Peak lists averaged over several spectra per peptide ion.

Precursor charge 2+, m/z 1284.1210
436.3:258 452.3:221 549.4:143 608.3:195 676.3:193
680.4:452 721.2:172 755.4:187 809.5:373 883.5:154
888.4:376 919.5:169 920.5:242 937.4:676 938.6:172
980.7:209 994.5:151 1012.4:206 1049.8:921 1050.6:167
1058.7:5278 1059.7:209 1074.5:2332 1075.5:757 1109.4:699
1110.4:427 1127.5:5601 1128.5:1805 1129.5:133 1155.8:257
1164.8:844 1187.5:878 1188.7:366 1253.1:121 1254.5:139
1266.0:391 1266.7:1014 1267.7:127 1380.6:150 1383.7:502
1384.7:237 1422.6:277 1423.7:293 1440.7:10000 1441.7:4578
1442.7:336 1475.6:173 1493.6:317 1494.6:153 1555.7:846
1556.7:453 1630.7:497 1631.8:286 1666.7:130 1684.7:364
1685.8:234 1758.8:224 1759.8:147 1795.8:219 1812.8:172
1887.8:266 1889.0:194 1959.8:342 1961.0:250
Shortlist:
- Q[Gln->pyro-Glu]KPDGVFQEDGPVIHQEMIGGFR (99%)
Mods: cyclisation to pyroglutamate on Q1 | Intensity explained: 89% | Bond coverage: 13 of 22 | Organism: Rattus norvegicus
Assignments: 1440.7 y13; 1127.5 b10; 1058.7 y19++; 1441.7 y13 13C; 1074.5 y9; 1128.5 b10 13C; 1049.8 y19-H2O++; 1187.5 y10; 1555.7 y14; 1164.8 y21++; 1075.5 y9 13C; 1109.4 b10-H2O; 937.4 y8; 1383.7 y12; 1630.7 b15; 1556.7 y14 13C; 680.4 y6; 809.5 y7; 1188.7 y10 13C; 1684.7 y15; 1959.8 y17; 1493.6 b14; 1423.7 y13-NH3; 1631.8 b15 13C; 1422.6 y13-H2O; 1887.8 b17; 436.3 y4; 1961.0 y17 13C; 920.5 y8-NH3; 1384.7 y12 13C; 1685.8 y15 13C; 1758.8 b16; 452.3 b4; 1795.8 y16-NH3; 980.7 y17++; 1012.4 b9; 608.3 b6; 1889.0 b17 13C; 938.6 y8 13C; 1494.6 b14 13C; 1380.6 b13; 1759.8 b16 13C

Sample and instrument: Origin (species): Rattus norvegicus. Peptide fragmentation: CID. Low-resolution MS/MS; allow 0.5 m/z on fragment masses.